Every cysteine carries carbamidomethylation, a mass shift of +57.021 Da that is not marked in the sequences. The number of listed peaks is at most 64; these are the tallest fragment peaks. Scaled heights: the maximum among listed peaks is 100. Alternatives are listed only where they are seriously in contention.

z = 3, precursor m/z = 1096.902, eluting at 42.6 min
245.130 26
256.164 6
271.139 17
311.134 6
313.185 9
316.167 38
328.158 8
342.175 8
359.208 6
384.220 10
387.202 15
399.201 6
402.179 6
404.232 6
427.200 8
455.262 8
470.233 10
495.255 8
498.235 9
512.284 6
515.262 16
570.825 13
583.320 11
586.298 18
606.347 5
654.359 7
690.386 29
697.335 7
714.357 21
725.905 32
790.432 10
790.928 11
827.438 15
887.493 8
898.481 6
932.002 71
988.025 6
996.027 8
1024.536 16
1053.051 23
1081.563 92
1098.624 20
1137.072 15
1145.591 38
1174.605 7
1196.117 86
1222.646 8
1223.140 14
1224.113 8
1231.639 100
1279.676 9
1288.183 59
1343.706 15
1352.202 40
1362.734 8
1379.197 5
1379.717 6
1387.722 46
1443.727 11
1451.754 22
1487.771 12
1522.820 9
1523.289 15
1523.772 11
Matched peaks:
ion	m/z
y7	790.432
y8	887.493
y10++	570.825
y11++	606.347
y13++	690.386
y14++	725.905
y18++	932.002
y19++	996.027
y20++	1024.536
y21++	1053.051
y22++	1081.563
y23++	1145.591
y24++	1196.117
y25++	1231.639
y26++	1288.183
y27++	1352.202
y28++	1387.722
y29++	1451.754
b2	245.130
b3	316.167
b4	387.202
b5	515.262
b6	586.298
b7	714.357
b8	827.438
b9	898.481
y13-NH3	1362.734
y23-NH3++	1137.072
y28-NH3++	1379.197
b5-NH3	498.235
b7-NH3	697.335
a4	359.208
internal-LAA	256.164
internal-AAQ	271.139
internal-AQL	313.185
internal-QAQ	328.158
internal-AAQA	342.175
internal-LAAQ	384.220
Interpretation: MLAAQAQLATQGGGQPSVEAPAAPRPTATQLTR
Conf.: 0.99
Modifications: none
Share of listed intensity explained: 80%
Backbone bonds with an ion: 20 of 32
Observed mass: 3287.684 Da

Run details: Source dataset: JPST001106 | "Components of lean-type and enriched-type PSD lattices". The protease used was trypsin. Fragmentation: HCD; instrument: Q Exactive.